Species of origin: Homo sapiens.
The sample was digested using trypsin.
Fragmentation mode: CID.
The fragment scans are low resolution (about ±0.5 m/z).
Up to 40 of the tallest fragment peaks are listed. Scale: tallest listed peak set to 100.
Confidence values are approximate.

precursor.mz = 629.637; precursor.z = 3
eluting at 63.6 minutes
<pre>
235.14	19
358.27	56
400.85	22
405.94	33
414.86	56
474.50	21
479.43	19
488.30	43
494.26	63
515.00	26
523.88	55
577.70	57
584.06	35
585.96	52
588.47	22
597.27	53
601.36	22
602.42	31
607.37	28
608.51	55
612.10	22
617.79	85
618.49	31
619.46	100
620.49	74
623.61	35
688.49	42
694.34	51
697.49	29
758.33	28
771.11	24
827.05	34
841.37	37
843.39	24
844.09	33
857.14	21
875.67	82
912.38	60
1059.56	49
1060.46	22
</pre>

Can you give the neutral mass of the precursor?
1885.889 Da [(m/z − 1.00728) × 3].

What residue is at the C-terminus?
Arginine, R.

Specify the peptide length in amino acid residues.
16 residues in total.

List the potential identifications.
HPTQHNLFAM(+15.99)SLFGDR
Posterior probability: 99%

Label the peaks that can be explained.
875.67 = y15++, 494.26 = y4+, 912.38 = y8+, 358.27 = b6++, 414.86 = b7++, 523.88 = b9++, 597.27 = b10++, 694.34 = y6+, 1059.56 = y9+, 488.30 = b8++, 688.49 = b12-H2O++, 841.37 = y7+, 584.06 = y15+++, 623.61 = prec-H2O+++, 827.05 = y14++, 697.49 = b12++, 607.37 = y5+, 771.11 = b13++, 588.47 = b10-H2O++, 1060.46 = y9+ iso1, 601.36 = b5+, 857.14 = b15++, 479.43 = b8-H2O++, 235.14 = b2+

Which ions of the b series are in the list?
b2, b5, b6, b7, b8, b9, b10, b12, b13 and b15.

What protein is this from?
Pro-epidermal growth factor (EGF, P01133), residues 243 to 258.

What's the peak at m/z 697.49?
The ion observed at m/z 697.49 is b12++. It represents the first 12 residues (HPTQHNLFAMSL), charge 2+.